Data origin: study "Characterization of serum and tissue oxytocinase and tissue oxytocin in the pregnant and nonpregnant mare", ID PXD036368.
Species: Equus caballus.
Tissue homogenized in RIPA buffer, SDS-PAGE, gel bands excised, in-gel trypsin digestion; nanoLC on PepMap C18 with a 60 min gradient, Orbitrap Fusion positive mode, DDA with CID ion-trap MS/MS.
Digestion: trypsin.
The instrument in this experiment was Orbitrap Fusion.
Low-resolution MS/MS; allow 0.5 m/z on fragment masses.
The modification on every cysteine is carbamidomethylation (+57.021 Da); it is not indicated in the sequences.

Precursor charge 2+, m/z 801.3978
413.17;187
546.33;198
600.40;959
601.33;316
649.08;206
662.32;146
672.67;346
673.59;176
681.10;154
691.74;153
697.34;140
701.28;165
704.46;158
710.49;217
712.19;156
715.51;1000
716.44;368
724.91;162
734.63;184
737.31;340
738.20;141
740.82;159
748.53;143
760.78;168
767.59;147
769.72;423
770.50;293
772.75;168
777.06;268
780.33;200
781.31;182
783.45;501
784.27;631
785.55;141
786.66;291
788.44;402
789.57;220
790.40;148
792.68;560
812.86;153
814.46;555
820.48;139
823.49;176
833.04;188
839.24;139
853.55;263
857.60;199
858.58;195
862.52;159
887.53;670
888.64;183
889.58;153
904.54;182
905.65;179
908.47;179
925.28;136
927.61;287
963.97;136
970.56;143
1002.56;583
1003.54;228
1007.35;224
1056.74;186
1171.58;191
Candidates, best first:
  LGM(ox)LDEIVDPEAQR (0.99)
Chemical formula: C67H112N18O25S; Calculated mass: 1600.7767 Da; Mass error: +2.7 ppm; Intensity explained: 42%; Backbone bonds with an ion: 6 of 13; Protein's organism: Equus caballus
Annotation:
413.17;187 [?]
546.33;198 [b5]
600.40;959 [y5]
601.33;316 [y5 iso1]
649.08;206 [?]
662.32;146 [?]
672.67;346 [?]
673.59;176 [?]
681.10;154 [?]
691.74;153 [?]
697.34;140 [y6-H2O]
701.28;165 [?]
704.46;158 [?]
710.49;217 [?]
712.19;156 [?]
715.51;1000 [y6]
716.44;368 [y6 iso1]
724.91;162 [?]
734.63;184 [?]
737.31;340 [?]
738.20;141 [?]
740.82;159 [?]
748.53;143 [?]
760.78;168 [?]
767.59;147 [?]
769.72;423 [?]
770.50;293 [?]
772.75;168 [?]
777.06;268 [?]
780.33;200 [?]
781.31;182 [?]
783.45;501 [?]
784.27;631 [?]
785.55;141 [?]
786.66;291 [?]
788.44;402 [b7]
789.57;220 [b7 iso1]
790.40;148 [?]
792.68;560 [p-H2O++]
812.86;153 [?]
814.46;555 [y7]
820.48;139 [?]
823.49;176 [?]
833.04;188 [?]
839.24;139 [?]
853.55;263 [?]
857.60;199 [?]
858.58;195 [?]
862.52;159 [?]
887.53;670 [b8]
888.64;183 [b8 iso1]
889.58;153 [?]
904.54;182 [?]
905.65;179 [?]
908.47;179 [?]
925.28;136 [?]
927.61;287 [y8]
963.97;136 [?]
970.56;143 [?]
1002.56;583 [b9]
1003.54;228 [b9 iso1]
1007.35;224 [?]
1056.74;186 [y9]
1171.58;191 [y10]